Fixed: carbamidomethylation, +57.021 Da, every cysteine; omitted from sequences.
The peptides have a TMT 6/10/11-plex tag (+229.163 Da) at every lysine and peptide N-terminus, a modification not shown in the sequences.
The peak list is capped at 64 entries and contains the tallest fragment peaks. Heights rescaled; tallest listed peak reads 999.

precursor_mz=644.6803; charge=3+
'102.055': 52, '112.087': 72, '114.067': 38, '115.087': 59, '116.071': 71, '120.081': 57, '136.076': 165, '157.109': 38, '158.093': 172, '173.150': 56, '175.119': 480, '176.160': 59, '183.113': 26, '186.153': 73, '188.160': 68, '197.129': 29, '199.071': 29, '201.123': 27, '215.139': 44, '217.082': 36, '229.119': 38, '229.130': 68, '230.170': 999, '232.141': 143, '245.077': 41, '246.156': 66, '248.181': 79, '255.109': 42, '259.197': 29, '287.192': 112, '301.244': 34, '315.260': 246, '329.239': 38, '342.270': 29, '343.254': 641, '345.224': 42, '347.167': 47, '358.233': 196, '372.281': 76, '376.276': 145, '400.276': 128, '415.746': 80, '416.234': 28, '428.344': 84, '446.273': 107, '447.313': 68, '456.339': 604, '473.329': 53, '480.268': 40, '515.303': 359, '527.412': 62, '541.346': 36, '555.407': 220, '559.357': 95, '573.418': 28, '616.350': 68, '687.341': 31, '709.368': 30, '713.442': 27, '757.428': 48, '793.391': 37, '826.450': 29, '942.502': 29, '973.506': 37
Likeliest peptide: GLDELSEEDRLTVAR, probability 0.99
Elemental formula: C78[13C]4H139N22[15N]O30
Error: +1.4 ppm
Matched intensity: 49%
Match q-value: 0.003
Protein: ATP synthase subunit beta, chloroplastic (atpB, Q4G3C8)
Organism: Emiliania huxleyi
Measured neutral mass: 1931.019 Da
Cleavage: one end was not made by the enzyme
Fragment ions:
| m/z | ion |
|---|---|
| 230.170 | cleaved tag |
| 175.119 | y1 |
| 515.303 | b3 |
| 358.233 | y6^2 |
| 158.093 | y1-NH3 |
| 400.276 | b2 |
| 287.192 | b1 |
| 446.273 | y4 |
| 559.357 | y5 |
| 415.746 | y7^2 |
| 372.281 | a2 |
| 112.087 | immonium R-NH3 |
| 229.130 | y2-NH3 |
| 246.156 | y2 |
| 102.055 | immonium E |
| 757.428 | b5 |
| 345.224 | y3 |
| 480.268 | y8^2 |
| 157.109 | y1-H2O |
| 973.506 | b7 |
| 541.346 | y5-H2O |
| 687.341 | b10^2 |
| 709.368 | y12^2 |
| 259.197 | a1 |
| 942.502 | y8-NH3 |
| 826.450 | b6-H2O |

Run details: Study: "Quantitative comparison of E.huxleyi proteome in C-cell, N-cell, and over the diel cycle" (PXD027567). The origin of the sample is Emiliania huxleyi. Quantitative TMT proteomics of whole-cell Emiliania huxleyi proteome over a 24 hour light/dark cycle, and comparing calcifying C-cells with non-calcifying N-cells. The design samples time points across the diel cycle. For digestion, trypsin was used. Spectra from Q Exactive HF, fragmentation method HCD.